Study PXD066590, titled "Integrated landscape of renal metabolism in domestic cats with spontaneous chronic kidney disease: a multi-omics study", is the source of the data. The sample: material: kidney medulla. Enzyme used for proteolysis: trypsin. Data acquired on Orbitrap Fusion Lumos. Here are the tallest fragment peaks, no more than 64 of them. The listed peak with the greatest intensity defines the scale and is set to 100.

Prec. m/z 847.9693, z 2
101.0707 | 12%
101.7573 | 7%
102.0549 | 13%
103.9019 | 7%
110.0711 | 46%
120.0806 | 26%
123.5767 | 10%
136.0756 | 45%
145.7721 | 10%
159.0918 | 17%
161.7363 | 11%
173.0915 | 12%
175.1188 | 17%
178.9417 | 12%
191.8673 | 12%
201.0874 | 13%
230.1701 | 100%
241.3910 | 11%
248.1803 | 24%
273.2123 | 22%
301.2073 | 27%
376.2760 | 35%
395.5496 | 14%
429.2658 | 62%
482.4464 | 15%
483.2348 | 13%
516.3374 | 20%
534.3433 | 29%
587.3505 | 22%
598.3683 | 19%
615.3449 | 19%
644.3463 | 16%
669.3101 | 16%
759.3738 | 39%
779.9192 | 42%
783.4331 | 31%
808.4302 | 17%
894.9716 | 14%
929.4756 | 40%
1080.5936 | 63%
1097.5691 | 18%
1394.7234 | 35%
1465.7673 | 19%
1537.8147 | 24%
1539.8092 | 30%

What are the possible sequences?
[+229.1629]-AQWPAWQPLNVR - 99%

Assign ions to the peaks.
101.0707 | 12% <imm Q>
101.7573 | 7% <none>
102.0549 | 13% <none>
103.9019 | 7% <none>
110.0711 | 46% <none>
120.0806 | 26% <none>
123.5767 | 10% <none>
136.0756 | 45% <none>
145.7721 | 10% <none>
159.0918 | 17% <imm W>
161.7363 | 11% <none>
173.0915 | 12% <none>
175.1188 | 17% <y1>
178.9417 | 12% <none>
191.8673 | 12% <none>
201.0874 | 13% <none>
230.1701 | 100% <tag ion>
241.3910 | 11% <none>
248.1803 | 24% <none>
273.2123 | 22% <a1>
301.2073 | 27% <b1>
376.2760 | 35% <none>
395.5496 | 14% <none>
429.2658 | 62% <b2>
482.4464 | 15% <none>
483.2348 | 13% <int(QWPA)>
516.3374 | 20% <none>
534.3433 | 29% <none>
587.3505 | 22% <a3>
598.3683 | 19% <y5>
615.3449 | 19% <b3>
644.3463 | 16% <none>
669.3101 | 16% <none>
759.3738 | 39% <none>
779.9192 | 42% <none>
783.4331 | 31% <b5>
808.4302 | 17% <none>
894.9716 | 14% <none>
929.4756 | 40% <none>
1080.5936 | 63% <y9>
1097.5691 | 18% <b7>
1394.7234 | 35% <y11>
1465.7673 | 19% <none>
1537.8147 | 24% <none>
1539.8092 | 30% <none>

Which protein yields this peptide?
Spondin-1 (SPON1, A0ABI7XIF1), residues 287 to 298.

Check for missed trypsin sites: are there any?
No missed cleavages.

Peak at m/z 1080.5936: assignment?
m/z 1080.5936 is y9: the last 9 residues (PAWQPLNVR), charge 1+.

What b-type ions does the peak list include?
b1, b2, b3, b5 and b7.